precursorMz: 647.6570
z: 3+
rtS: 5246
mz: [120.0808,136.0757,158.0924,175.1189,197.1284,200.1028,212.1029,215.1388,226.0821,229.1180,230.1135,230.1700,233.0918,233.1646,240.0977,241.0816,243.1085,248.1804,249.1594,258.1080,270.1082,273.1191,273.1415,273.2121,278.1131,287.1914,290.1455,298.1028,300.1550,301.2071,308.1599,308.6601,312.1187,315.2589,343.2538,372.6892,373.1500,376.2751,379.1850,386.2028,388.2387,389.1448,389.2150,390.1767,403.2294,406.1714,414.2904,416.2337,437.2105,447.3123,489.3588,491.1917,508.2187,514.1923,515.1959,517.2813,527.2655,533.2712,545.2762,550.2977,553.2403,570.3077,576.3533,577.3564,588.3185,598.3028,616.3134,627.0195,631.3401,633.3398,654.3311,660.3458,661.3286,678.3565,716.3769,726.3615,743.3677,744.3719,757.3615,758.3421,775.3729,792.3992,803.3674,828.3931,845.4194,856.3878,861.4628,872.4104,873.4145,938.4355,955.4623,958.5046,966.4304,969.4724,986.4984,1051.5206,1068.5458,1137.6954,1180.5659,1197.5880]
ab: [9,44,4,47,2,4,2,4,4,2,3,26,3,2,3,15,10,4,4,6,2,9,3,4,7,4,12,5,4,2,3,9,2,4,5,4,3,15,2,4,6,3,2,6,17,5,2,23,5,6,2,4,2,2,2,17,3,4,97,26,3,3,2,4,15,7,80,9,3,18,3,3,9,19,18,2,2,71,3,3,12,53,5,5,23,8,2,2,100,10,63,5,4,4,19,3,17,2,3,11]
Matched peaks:
175.12: y1 +R
290.15: y2 +D
403.23: y3 +L
550.30: y4 +F
678.36: y5 +Q
792.40: y6 +N
955.46: y7 +Y
1068.55: y8 +L
1197.59: y9 +E
287.19: b1 +[TMT6plex]-G
416.23: b2 +E
545.28: b3 +E
616.31: b4 +A
744.37: b5 +Q
873.41: b6 +E
986.50: b7 +L
158.09: y1-NH3
273.12: y2-NH3
386.20: y3-NH3
533.27: y4-NH3
660.35: y5-H2O
661.33: y5-NH3
775.37: y6-NH3
938.44: y7-NH3
1051.52: y8-NH3
1180.57: y9-NH3
527.27: b3-H2O
598.30: b4-H2O
726.36: b5-H2O
856.39: b6-NH3
969.47: b7-NH3
388.24: a2
517.28: a3
588.32: a4
716.38: a5
845.42: a6
958.50: a7
200.10: internal AQ
229.12: internal LD
230.11: internal QE-CO
240.10: internal QE-H2O
243.11: internal NQ
258.11: internal QE
278.11: internal YN
389.22: internal QFL
390.18: internal NQF
406.17: internal YNQ
553.24: internal YNQF
120.08: F immonium
136.08: Y immonium
230.17: whole tag
Candidate sequences: {"[TMT6plex]-GEEAQELYNQFLDR": 0.99}
Modifications: a TMT 6/10/11-plex tag on the N-terminus
Formula: C82[13C]4H130N21[15N]O29
Calculated monoisotopic mass: 1939.9479 Da
Precursor mass error: +0.7 ppm
Bonds covered: 13 of 13
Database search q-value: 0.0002
Precursor neutral mass: 1939.949 Da
Stretches of unproven order: none

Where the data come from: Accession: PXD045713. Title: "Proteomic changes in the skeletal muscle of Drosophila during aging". Organism: Drosophila melanogaster. Conditions of this sample: run type: fraction series; strain: w1118; material: thorax (skeletal muscle), male; mixed conditions: age 1 week and 8 weeks; fraction: 9. The sample was digested using trypsin. Which instrument and fragmentation? Orbitrap Fusion and HCD.